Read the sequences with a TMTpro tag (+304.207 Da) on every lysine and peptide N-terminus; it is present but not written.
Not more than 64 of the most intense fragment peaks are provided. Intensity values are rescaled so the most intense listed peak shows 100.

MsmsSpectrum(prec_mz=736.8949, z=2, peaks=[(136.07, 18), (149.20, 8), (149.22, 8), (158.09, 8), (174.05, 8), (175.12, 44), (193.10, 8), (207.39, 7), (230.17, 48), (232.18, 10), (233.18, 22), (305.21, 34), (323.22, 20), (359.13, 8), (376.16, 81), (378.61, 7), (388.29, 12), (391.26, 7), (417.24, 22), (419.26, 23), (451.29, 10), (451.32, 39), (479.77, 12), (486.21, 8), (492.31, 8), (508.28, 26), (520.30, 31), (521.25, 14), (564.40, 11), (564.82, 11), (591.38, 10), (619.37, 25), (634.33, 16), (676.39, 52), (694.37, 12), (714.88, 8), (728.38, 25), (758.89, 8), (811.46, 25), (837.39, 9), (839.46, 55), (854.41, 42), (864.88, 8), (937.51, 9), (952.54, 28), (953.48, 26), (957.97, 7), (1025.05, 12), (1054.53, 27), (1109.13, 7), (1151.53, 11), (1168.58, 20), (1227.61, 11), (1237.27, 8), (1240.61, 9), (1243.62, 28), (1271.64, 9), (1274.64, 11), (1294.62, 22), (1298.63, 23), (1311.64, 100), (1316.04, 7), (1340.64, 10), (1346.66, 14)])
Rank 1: NTVGYLQW(diox)R
Posterior probability: 90%
Chemical formula: C60[13C]7H102N16[15N]2O19
Theoretical neutral mass: 1471.7744 Da
Precursor mass error: +0.6 ppm
Species: Mus musculus
Measured neutral mass: 1471.775 Da
Order not shown by the fragments: Q7-W8
Peak labels:
* 136.07 = Imm-Y
* 158.09 = y1-NH3
* 175.12 = y1
* 305.21 = tag ion
* 376.16 = y2-NH3
* 391.26 = a1
* 419.26 = b1
* 492.31 = a2
* 520.30 = b2
* 521.25 = y3
* 591.38 = a3
* 619.37 = b3
* 634.33 = y4
* 676.39 = b4
* 728.38 = precursor-NH3 2+
* 811.46 = a5
* 837.39 = y6-NH3
* 839.46 = b5
* 854.41 = y6
* 952.54 = b6
* 953.48 = y7
* 1054.53 = y8

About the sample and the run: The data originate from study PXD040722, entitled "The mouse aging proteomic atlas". Species sampled: Mus musculus. Experimental condition: strain: C57BL/6J; genotype: wild type; mixed in run: ages 6, 15, 24 and 30 months. Proteolysis was carried out with trypsin. The instrument in this experiment was Orbitrap Fusion Lumos.